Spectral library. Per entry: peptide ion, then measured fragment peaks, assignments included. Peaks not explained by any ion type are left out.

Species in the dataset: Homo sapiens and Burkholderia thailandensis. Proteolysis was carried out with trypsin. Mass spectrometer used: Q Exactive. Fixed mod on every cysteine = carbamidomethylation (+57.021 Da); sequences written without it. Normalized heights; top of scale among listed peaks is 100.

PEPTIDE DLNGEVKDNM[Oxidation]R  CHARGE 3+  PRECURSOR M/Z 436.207
- [102.056,5] "imm(E)"
- [112.087,2] "imm(R-17)"
- [144.077,3] "int(NG-28)"
- [157.108,1] "y1-18"
- [159.077,1] "int(GE-28)"
- [172.072,9] "int(NG)"
- [175.119,6] "y1"
- [187.071,4] "int(GE)"
- [201.123,100] "a2"
- [211.107,1] "b2-18"
- [228.171,3] "int(VK)"
- [229.119,8] "b2"
- [301.115,13] "int(NGE)"
- [308.163,3] "y5-64^2+"
- [340.165,5] "y5^2+"
- [357.698,4] "y6-64^2+"
- [372.200,6] "y3-64"
- [389.697,11] "y6^2+"
- [400.184,2] "b4"
- [445.214,3] "y7-18^2+"
- [450.731,10] "y8-64^2+"
- [454.222,2] "y7^2+"
- [482.730,12] "y8^2+"
- [487.225,11] "y4-64"
- [507.751,18] "y9-64^2+"
- [530.740,2] "y9-18^2+"
- [531.238,11] "y9-17^2+"
- [539.751,19] "y9^2+"
- [551.225,12] "y4"
- [615.320,11] "y5-64"
- [679.320,9] "y5"
- [714.387,9] "y6-64"
- [778.391,4] "y6"
How sure: confident, 99%

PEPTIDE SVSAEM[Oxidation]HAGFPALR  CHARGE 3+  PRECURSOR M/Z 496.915
- [102.055,7] "imm(E)"
- [110.072,18] "imm(H)"
- [120.081,10] "imm(F)"
- [131.082,5] "int(SA-28)"
- [157.134,5] "int(AL-28)"
- [159.077,7] "int(SA)"
- [159.113,100] "a2"
- [175.119,14] "y1"
- [185.128,3] "int(AL)"
- [187.108,22] "b2"
- [209.104,3] "int(HA)"
- [288.119,6] "int(SAE)"
- [434.742,8] "y8^2+"
- [456.293,13] "y4"
- [540.781,3] "y10-64^2+"
- [572.778,3] "y10^2+"
- [619.817,20] "y12-64^2+"
- [651.818,22] "y12^2+"
- [652.318,22] "y12^2+ iso1"
- [660.382,25] "y6"
- [731.421,23] "y7"
- [868.485,10] "y8"
How sure: confident, 99%

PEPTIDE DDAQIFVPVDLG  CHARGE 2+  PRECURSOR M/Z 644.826
- [101.071,10] "imm(Q)"
- [120.081,14] "imm(F)"
- [169.134,38] "int(VP-28)"
- [187.072,3] "int(DA)"
- [189.124,25] "y2"
- [197.129,29] "int(VP)"
- [200.103,23] "int(AQ)"
- [201.124,32] "int(DL-28)"
- [203.067,4] "a2"
- [229.118,29] "int(DL)"
- [231.061,21] "b2"
- [242.152,4] "int(QI)"
- [261.160,6] "int(IF)"
- [274.106,5] "a3"
- [284.089,4] "b3-18"
- [302.098,24] "b3"
- [304.151,7] "y3"
- [312.155,100] "int(PVD)"
- [313.189,5] "int(AQI)"
- [315.130,12] "int(DAQ)"
- [360.230,3] "int(IFV)"
- [389.219,3] "int(QIF)"
- [411.227,10] "int(VPVD)"
- [412.146,8] "b4-18"
- [425.240,33] "int(PVDL)"
- [428.215,7] "int(DAQI)"
- [430.157,40] "b4"
- [443.268,3] "int(FVPV)"
- [482.262,6] "y5-18"
- [500.272,77] "y5"
- [515.247,5] "a5"
- [526.217,5] "b5-17"
- [543.242,30] "b5"
- [599.341,14] "y6"
- [662.314,4] "a6"
- [672.302,6] "b6-18"
- [673.284,7] "b6-17"
- [690.309,27] "b6"
- [771.365,5] "b7-18"
- [789.379,20] "b7"
How sure: confident, 99%

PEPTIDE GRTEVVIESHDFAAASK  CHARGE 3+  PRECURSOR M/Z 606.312
- [102.055,18] "imm(E)"
- [110.072,63] "imm(H)"
- [129.102,63] "y1-18"
- [130.086,36] "y1-17"
- [147.113,48] "y1"
- [197.104,15] "b2-17"
- [216.134,21] "y2-18"
- [225.098,15] "int(SH)"
- [234.145,59] "y2"
- [253.093,8] "int(HD)"
- [305.183,21] "y3"
- [340.125,8] "int(SHD)"
- [376.217,12] "y4"
- [423.710,41] "y8^2+"
- [444.220,18] "b4"
- [447.257,13] "y5"
- [467.227,80] "y9^2+"
- [522.737,9] "y10-18^2+"
- [543.290,48] "b5"
- [554.791,12] "b10^2+"
- [576.312,10] "y6-18"
- [588.288,15] "y11^2+"
- [594.323,31] "y6"
- [600.306,28] "precursor-18^3+"
- [600.641,47] "precursor-17^3+"
- [603.305,9] "b11-18^2+"
- [612.303,82] "b11^2+"
- [614.364,15] "a6"
- [642.356,100] "b6"
- [685.838,48] "b12^2+"
- [709.351,51] "y7"
- [721.358,64] "b13^2+"
- [727.444,13] "a7"
- [747.872,8] "b14-18^2+"
- [755.441,50] "b7"
- [756.875,65] "b14^2+"
- [792.391,20] "b15^2+"
- [792.895,23] "b15^2+ iso1"
- [826.907,11] "b16-18^2+"
- [846.412,20] "y8"
- [884.485,60] "b8"
- [933.448,38] "y9"
- [953.506,13] "b9-18"
- [971.515,35] "b9"
- [1044.475,9] "y10-18"
- [1062.488,20] "y10"
How sure: confident, 99%

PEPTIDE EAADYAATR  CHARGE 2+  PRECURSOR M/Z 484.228
- [102.055,11] "a1"
- [115.087,7] "int(AA-28)"
- [136.076,39] "imm(Y)"
- [143.082,5] "int(AA)"
- [158.093,6] "y1-17"
- [159.077,9] "int(AD-28)"
- [173.092,50] "a2"
- [175.119,34] "y1"
- [183.076,22] "b2-18"
- [187.071,18] "int(AD)"
- [201.087,30] "b2"
- [207.113,4] "int(YA-28)"
- [235.108,3] "int(YA)"
- [251.102,13] "int(DY-28)"
- [254.114,15] "b3-18"
- [259.139,9] "y2-17"
- [276.167,19] "y2"
- [279.098,3] "int(DY)"
- [330.178,6] "y3-17"
- [347.203,56] "y3"
- [350.135,6] "int(ADY)"
- [369.141,37] "b4-18"
- [418.241,100] "y4"
- [532.203,4] "b5-18"
- [581.305,80] "y5"
- [678.323,3] "y6-18"
- [696.331,53] "y6"
- [749.360,3] "y7-18"
- [767.369,45] "y7"
- [838.401,5] "y8"
How sure: confident, 99%